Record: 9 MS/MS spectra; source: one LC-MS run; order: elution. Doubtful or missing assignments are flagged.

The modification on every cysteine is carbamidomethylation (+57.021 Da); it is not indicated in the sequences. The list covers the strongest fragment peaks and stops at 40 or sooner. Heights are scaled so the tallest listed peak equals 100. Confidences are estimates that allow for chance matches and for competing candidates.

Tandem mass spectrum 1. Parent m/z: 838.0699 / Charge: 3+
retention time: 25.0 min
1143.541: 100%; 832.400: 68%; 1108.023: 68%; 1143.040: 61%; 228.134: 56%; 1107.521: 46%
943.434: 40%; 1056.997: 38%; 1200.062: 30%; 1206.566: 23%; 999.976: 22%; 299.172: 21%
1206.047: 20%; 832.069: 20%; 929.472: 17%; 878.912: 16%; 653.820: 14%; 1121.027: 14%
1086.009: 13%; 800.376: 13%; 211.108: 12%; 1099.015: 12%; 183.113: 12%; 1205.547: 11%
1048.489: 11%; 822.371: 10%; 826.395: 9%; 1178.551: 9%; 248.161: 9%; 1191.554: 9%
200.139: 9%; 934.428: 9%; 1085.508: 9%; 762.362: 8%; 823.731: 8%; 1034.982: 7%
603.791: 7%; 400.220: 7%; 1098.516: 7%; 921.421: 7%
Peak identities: no ion series assigned
Top hit: unidentified
Observed mass: 2511.188 Da

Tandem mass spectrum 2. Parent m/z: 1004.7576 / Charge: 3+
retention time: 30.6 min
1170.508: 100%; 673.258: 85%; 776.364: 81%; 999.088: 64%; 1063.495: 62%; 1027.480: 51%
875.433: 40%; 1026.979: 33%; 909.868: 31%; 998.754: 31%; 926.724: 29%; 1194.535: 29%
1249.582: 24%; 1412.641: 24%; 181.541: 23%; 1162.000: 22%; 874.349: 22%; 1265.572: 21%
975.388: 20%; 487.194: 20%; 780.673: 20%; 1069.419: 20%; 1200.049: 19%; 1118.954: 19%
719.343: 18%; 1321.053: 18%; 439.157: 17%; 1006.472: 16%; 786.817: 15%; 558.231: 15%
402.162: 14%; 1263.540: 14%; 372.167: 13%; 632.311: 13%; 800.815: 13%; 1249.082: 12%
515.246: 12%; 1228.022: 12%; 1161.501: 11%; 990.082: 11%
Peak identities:
632.31 → y6
719.34 → y7 +S
776.36 → y8 +G
875.43 → y9 +V
1006.47 → y10 +M
1063.50 → y11 +G
1194.54 → y12 +M
1265.57 → y13 +A
1412.64 → y14 +F
1170.51 → y22 2+
1228.02 → y23 2+ +D
1263.54 → y24 2+ +A
1321.05 → y25 2+ +D
926.72 → y26 3+ +H
372.17 → b3 +FSH
487.19 → b4 +D
558.23 → b5 +A
673.26 → b6 +D
800.82 → b14 2+
874.35 → b15 2+ +F
909.87 → b16 2+ +A
975.39 → b17 2+ +M
1069.42 → b19 2+ +GM
1118.95 → b20 2+ +V
1161.50 → y22-H2O 2+
1162.00 → y22-NH3 2+
998.75 → parent-H2O 3+
999.09 → parent-NH3 3+
439.16 → int HDAD
Top hit: FSHDADPEVSYNSIFAMGMVGSGTNNAR and a calcium ion in place of two protons (+37.947 Da), position not fixed by the fragments
Reliability: tentative, 40%
Observed mass: 3011.251 Da

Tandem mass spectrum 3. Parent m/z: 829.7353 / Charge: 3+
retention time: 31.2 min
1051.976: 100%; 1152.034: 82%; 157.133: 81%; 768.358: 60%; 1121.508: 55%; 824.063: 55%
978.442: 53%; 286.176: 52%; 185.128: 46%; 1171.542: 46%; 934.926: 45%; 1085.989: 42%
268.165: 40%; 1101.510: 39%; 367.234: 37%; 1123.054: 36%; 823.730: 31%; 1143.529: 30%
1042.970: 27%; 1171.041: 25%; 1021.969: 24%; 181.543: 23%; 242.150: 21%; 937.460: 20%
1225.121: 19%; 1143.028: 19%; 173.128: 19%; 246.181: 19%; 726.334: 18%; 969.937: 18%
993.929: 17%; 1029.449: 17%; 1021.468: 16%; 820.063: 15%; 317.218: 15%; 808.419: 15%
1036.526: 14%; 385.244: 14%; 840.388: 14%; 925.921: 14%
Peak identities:
246.18 → y2 +VK
317.22 → y3 +A
808.42 → y7
937.46 → y8 +E
1036.53 → y9 +V
934.93 → y16 2+
978.44 → y17 2+ +S
1051.98 → y18 2+ +F
1101.51 → y19 2+ +V
1152.03 → y20 2+ +T
768.36 → y20 3+
185.13 → b2 +AI
286.18 → b3 +T
385.24 → b4 +V
726.33 → b13 2+
840.39 → b15 2+ +VE
1021.47 → b18 2+ +YAQ
1085.99 → b19 2+ +E
1121.51 → b20 2+ +A
1171.04 → b21 2+ +V
925.92 → y16-H2O 2+
969.94 → y17-NH3 2+
1042.97 → y18-H2O 2+
1143.03 → y20-H2O 2+
1143.53 → y20-NH3 2+
268.17 → b3-H2O
367.23 → b4-H2O
157.13 → a2
823.73 → parent-H2O 3+
824.06 → parent-NH3 3+
1021.97 → b18 2+ iso1
1171.54 → b21 2+ iso1
Top hit: AITVFSPDGHLFQVEYAQEAVK with a calcium ion in place of two protons (+37.947 Da); the site is not settled
Reliability: fairly confident, 90%
Observed mass: 2486.184 Da

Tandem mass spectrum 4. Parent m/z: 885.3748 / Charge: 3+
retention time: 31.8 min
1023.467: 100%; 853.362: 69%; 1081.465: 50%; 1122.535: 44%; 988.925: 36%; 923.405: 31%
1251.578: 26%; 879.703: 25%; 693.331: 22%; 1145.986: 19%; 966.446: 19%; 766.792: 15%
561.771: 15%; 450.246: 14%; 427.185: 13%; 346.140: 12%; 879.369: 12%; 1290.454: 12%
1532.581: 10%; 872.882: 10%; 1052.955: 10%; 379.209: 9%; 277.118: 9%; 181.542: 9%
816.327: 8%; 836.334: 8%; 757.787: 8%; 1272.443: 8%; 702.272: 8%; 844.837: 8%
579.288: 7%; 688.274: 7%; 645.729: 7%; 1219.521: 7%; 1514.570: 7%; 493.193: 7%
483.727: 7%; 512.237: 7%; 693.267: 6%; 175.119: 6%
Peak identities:
175.12 → y1 +R
379.21 → y3 +GF
450.25 → y4 +A
579.29 → y5 +E
693.33 → y6 +N
853.36 → y7 +C
427.19 → y7 2+
966.45 → y8 +I
483.73 → y8 2+
1023.47 → y9 +G
512.24 → y9 2+
1122.54 → y10 +V
561.77 → y10 2+
1251.58 → y11 +E
872.88 → y15 2+
923.41 → y16 2+ +T
988.93 → y17 2+ +M
1052.96 → y18 2+ +Q
1081.47 → y19 2+ +G
1145.99 → y20 2+ +E
1219.52 → y21 2+ +F
493.19 → b4
1290.45 → b11
1532.58 → b13 +IE
836.33 → y7-NH3
346.14 → b3-H2O
1272.44 → b11-H2O
1514.57 → b13-H2O
879.37 → parent-H2O 3+
879.70 → parent-NH3 3+
277.12 → int FE
Top hit: ESFEGQMTEDNIEVGICNEAGFR with a sodium ion in place of a proton (+21.982 Da) (unlocalised)
Reliability: fairly confident, 90%
Observed mass: 2653.103 Da

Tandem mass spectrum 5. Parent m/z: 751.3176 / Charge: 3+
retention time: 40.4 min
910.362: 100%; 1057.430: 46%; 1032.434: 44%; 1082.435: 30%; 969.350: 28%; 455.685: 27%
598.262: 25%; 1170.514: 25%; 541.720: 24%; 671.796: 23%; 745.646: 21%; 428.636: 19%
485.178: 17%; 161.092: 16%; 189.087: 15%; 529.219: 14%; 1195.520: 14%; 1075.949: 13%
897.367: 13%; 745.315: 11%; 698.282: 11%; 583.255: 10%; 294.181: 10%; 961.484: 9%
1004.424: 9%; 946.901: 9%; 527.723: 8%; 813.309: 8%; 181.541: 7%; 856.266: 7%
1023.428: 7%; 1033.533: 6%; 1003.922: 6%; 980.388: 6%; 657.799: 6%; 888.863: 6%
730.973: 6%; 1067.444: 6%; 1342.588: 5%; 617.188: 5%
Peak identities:
294.18 → y2 +FK
583.26 → y4 +CE
698.28 → y5 +D
813.31 → y6 +D
910.36 → y7 +P
455.69 → y7 2+
1057.43 → y8 +F
529.22 → y8 2+
1170.51 → y9 +I
897.37 → y14 2+
946.90 → y15 2+ +V
1003.92 → y16 2+ +N
1032.43 → y17 2+ +G
1075.95 → y18 2+ +S
189.09 → b2 +TS
856.27 → b8
969.35 → b9 +L
1082.44 → b10 +I
1195.52 → b11 +I
1342.59 → b12 +F
1023.43 → y17-H2O 2+
1067.44 → y18-NH3 2+
161.09 → a2
745.32 → parent-H2O 3+
745.65 → parent-NH3 3+
617.19 → int PDDCE
1004.42 → y16 2+ iso1
Top hit: TSGNVEDDLIIFPDDCEFK with a calcium ion in place of two protons (+37.947 Da); the site is not settled
Reliability: fairly confident, 90%
Observed mass: 2250.931 Da

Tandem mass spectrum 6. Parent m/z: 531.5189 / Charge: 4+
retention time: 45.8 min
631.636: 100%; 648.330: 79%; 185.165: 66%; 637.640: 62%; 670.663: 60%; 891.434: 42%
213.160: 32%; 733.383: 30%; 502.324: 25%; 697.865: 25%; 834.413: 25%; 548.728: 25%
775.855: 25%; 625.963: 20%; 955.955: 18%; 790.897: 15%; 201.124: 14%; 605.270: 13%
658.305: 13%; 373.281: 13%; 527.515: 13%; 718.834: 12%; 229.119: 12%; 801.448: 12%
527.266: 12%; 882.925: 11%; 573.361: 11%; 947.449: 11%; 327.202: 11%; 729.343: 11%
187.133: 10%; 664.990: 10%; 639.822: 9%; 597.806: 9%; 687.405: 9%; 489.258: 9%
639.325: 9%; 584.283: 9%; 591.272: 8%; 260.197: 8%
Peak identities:
260.20 → y2 +LK
373.28 → y3 +L
502.32 → y4 +E
573.36 → y5 +A
687.41 → y6 +N
801.45 → y7 +N
597.81 → y10 2+ +E[+37.9469]IL
648.33 → y11 2+ +T
697.87 → y12 2+ +V
733.38 → y13 2+ +A
790.90 → y14 2+ +D
834.41 → y15 2+ +S
891.43 → y16 2+ +N
955.96 → y17 2+ +E
213.16 → b2 +IV
658.31 → b6
729.34 → b7 +A
639.33 → y11-H2O 2+
639.82 → y11-NH3 2+
882.93 → y16-NH3 2+
947.45 → y17-NH3 2+
185.17 → a2
527.27 → parent-NH3 4+
201.12 → int VT
229.12 → int VE
527.52 → parent-NH3 4+ iso1
Top hit: IVENSDAVTEILNNAELLK plus a calcium ion in place of two protons (+37.947 Da), site not determined
Reliability: fairly confident, 90%
Observed mass: 2122.046 Da

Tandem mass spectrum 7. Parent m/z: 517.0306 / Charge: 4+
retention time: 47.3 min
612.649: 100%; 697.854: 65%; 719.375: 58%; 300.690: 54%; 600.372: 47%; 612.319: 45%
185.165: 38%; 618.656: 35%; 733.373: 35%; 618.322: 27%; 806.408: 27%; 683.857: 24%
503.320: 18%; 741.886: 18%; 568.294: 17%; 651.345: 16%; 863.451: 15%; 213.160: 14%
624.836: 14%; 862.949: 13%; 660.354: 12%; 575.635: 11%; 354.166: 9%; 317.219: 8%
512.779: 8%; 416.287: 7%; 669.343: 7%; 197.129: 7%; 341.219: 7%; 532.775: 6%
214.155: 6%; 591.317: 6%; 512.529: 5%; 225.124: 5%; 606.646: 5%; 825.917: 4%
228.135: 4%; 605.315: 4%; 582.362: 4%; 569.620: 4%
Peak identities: no ion series assigned
Top hit: no confident match
Observed mass: 2064.093 Da

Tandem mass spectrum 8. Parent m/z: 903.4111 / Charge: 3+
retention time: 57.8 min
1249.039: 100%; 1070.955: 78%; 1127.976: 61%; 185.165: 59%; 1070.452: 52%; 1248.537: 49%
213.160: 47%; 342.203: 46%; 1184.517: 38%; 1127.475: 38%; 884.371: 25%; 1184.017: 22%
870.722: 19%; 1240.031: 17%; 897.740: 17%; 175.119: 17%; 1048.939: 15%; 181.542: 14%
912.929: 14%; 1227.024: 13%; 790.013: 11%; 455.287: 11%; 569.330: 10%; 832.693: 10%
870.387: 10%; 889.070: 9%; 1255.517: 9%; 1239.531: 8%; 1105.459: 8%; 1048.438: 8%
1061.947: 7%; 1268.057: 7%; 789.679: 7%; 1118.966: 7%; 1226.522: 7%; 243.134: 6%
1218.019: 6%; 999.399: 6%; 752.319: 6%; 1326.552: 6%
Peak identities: no ion series assigned
Top hit: not identified
Observed mass: 2707.211 Da

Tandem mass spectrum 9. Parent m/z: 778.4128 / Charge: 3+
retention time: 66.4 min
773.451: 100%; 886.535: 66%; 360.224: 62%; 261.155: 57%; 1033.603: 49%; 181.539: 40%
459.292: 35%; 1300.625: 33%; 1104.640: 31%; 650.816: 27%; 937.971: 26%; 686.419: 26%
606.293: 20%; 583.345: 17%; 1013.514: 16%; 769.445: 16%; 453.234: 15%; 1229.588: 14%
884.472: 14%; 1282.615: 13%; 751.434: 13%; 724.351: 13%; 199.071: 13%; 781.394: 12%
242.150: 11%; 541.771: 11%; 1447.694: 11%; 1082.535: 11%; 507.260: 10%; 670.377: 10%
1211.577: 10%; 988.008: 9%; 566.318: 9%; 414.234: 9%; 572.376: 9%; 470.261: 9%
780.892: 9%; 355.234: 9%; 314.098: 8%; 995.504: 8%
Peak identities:
261.16 → y2 +NK
360.22 → y3 +V
459.29 → y4 +V
572.38 → y5 +L
686.42 → y6 +N
773.45 → y7 +S
886.54 → y8 +L
1033.60 → y9 +F
1104.64 → y10 +A
242.15 → b2 +QL
355.23 → b3 +L
470.26 → b4 +D
583.35 → b5 +L
670.38 → b6 +S
769.45 → b7 +V
884.47 → b8 +D
1013.51 → b9 +E
1229.59 → b11 +SE
1300.63 → b12 +A
1447.69 → b13 +F
453.23 → b4-NH3
566.32 → b5-NH3
751.43 → b7-H2O
995.50 → b9-H2O
1082.54 → b10-H2O
1211.58 → b11-H2O
1282.62 → b12-H2O
414.23 → int SNLV
Top hit: QLLDLSVDESEAFLSNLVVNK
Reliability: confident, 99%
Elemental formula: C103H169N25O36 | Precursor mass error: +0.2 ppm | Matched intensity: 77% | Observed mass: 2332.217 Da

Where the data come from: Material from Homo sapiens was analysed. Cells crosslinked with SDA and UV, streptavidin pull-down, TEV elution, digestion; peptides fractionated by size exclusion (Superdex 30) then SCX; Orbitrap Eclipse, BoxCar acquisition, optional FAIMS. Conditions of this sample: treatment: in situ SDA crosslinking with UV; fraction: SEC fraction 6. Enzymatic digestion was performed using trypsin. Instrument of acquisition: Orbitrap Eclipse.